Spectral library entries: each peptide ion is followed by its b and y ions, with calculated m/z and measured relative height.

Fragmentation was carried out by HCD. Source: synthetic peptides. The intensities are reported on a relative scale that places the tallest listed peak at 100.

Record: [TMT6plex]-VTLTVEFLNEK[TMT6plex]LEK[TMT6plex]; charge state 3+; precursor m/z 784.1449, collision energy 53
329.24 100 b1+
376.28 37 y1+
430.29 82 b2+
505.32 16 y2+
543.37 42 b3+
618.40 15 y3+
644.42 44 b4+
743.49 13 b5+
872.53 19 b6+
1019.60 4 b7+

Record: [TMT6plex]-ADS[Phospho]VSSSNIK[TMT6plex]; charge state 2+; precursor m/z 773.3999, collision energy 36
301.21 37 b1+
376.28 91 y1+
416.23 100 b2+
489.36 26 y2+
603.40 15 y3+
690.43 17 y4+
777.47 16 y5+
864.50 26 y6+
963.57 9 y7+
1130.57 3 y8+

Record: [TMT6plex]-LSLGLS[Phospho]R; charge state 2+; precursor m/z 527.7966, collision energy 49
175.12 100 y1+
343.25 46 b1+
430.29 78 b2+
543.37 19 b3+
600.39 21 b4+

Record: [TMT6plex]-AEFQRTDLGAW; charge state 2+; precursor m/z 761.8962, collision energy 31
205.10 15 y1+
276.13 6 y2+
301.21 8 b1+
333.16 2 y3+
430.25 16 b2+
431.24 10 b5++
446.24 2 y4+
481.77 2 b6++
539.28 100 b7++
577.32 8 b3+
595.82 12 b8++
624.33 22 b9++
659.85 41 b10++
705.38 18 b4+
818.42 3 y7+
861.48 3 b5+
946.47 6 y8+
1077.55 6 b7+
1093.54 17 y9+
1190.64 3 b8+
1222.59 17 y10+
1247.66 4 b9+
1318.70 6 b10+

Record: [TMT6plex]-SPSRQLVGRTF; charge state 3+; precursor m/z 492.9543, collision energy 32
166.09 38 y1+
267.13 21 y2+
317.20 33 b1+
329.20 88 b4++
393.23 17 b5++
449.77 21 b6++
480.26 83 y4+
488.79 8 y8++
499.30 58 b7++
501.29 42 b3+
527.81 29 b8++
579.32 100 y5+
580.83 50 y10++
657.39 12 b4+
692.41 58 y6+
820.47 54 y7+

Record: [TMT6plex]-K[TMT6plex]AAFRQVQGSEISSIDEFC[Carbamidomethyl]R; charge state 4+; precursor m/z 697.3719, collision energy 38
175.12 32 y1+
294.22 6 b1++
329.74 2 b2++
335.15 8 y2+
344.90 4 b5+++
365.25 3 b3++
387.58 2 b6+++
420.60 1 b7+++
438.79 2 b4++
463.29 9 b8+++
482.22 25 y3+
482.30 10 b9+++
511.31 26 b10+++
516.84 8 b5++
554.32 92 b11+++
580.87 5 b6++
587.43 6 b1+
592.02 14 b12+++
611.26 58 y4+
621.03 14 b13+++
630.40 7 b7++
650.04 3 b14+++
694.43 12 b8++
722.94 13 b9++
726.08 4 b16+++
726.29 80 y5+
766.46 25 b10++
830.98 100 b11++
839.37 20 y6+
887.52 10 b12++
926.40 31 y7+
931.04 9 b13++
974.55 8 b14++
1013.44 53 y8+
1088.61 3 b16++
1126.52 8 y9+
1399.62 2 y12+

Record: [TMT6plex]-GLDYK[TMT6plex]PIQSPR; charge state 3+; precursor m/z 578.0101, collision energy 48
175.12 36 y1+
272.17 28 y2+
287.19 36 b1+
359.20 12 y3+
400.28 19 b2+
487.26 9 y4+
515.30 100 b3+
518.32 43 b5++
566.84 4 b6++
600.35 4 y5+
623.38 2 b7++
678.37 13 b4+
687.41 2 b8++
697.40 27 y6+

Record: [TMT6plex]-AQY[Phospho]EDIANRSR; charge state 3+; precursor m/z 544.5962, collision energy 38
175.12 10 y1+
209.63 3 y3++
262.15 6 y2+
266.65 4 y4++
301.21 9 b1+
302.17 12 y5++
358.71 100 y6++
416.23 10 y7++
429.27 16 b2+
480.75 2 y8++
532.30 2 y4+
602.26 1 y9++
603.33 3 y5+
672.30 6 b3+
685.82 2 b9++
716.42 2 y6+
729.33 3 b10++
801.34 5 b4+
916.37 26 b5+
1029.45 1 b6+

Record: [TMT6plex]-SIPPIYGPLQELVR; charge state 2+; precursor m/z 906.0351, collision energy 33
175.12 7 y1+
317.20 46 b1+
387.27 4 y3+
430.29 100 b2+
527.34 4 b3+
642.87 5 y11++
644.37 1 y5+
691.40 59 y12++
737.48 6 b5+
854.51 4 y7+
900.54 5 b6+
911.53 10 y8+
957.56 4 b7+
1074.59 7 y9+
1167.70 1 b9+
1187.68 1 y10+
1284.73 9 y11+
1381.78 52 y12+
1494.87 3 y13+

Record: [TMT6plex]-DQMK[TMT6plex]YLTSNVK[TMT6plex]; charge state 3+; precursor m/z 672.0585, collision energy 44
345.20 100 b1+
376.28 96 y1+
473.26 66 b2+
475.34 26 y2+
481.28 37 b4++
562.81 28 b5++
589.39 23 y3+
604.30 33 b3+
619.35 16 b6++
669.88 9 b7++
676.42 28 y4+
713.39 5 b8++
770.42 17 b9++
777.47 34 y5+
890.55 13 y6+
961.55 5 b4+
1053.61 11 y7+

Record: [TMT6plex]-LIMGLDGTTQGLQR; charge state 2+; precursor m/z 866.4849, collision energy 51
175.12 46 y1+
303.18 6 y2+
343.25 100 b1+
416.26 1 y3+
456.34 39 b2+
473.28 6 y4+
587.38 18 b3+
601.34 2 y5+
644.40 26 b4+
702.39 1 y6+
757.48 4 b5+
860.46 5 y8+
872.51 7 b6+
929.53 3 b7+

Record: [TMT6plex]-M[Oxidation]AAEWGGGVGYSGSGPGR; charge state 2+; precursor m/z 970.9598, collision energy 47
175.12 100 y1+
232.14 4 y2+
329.19 46 y3+
377.21 39 b1+
386.21 73 y4+
448.24 18 b2+
473.25 16 y5+
519.28 9 b3+
530.27 45 y6+
617.30 24 y7+
648.32 9 b4+
780.36 9 y8+
837.38 15 y9+
993.47 6 y11+
1050.50 7 y12+
1107.52 16 y13+
1293.60 6 y14+
1564.71 7 y17+

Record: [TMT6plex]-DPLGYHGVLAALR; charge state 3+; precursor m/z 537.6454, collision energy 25
175.12 16 y1+
288.20 2 y2+
345.20 54 b1+
359.24 6 y3+
418.76 59 y8++
430.28 15 y4+
442.25 3 b2+
456.74 100 b6++
485.25 71 b7++
500.29 6 y9++
528.80 5 y10++
534.79 34 b8++
543.36 28 y5+
555.33 4 b3+
591.33 15 b9++
612.36 15 b4+
626.85 7 b10++
633.87 35 y12++
642.43 12 y6+
662.37 9 b11++
699.45 52 y7+
775.42 32 b5+
836.51 5 y8+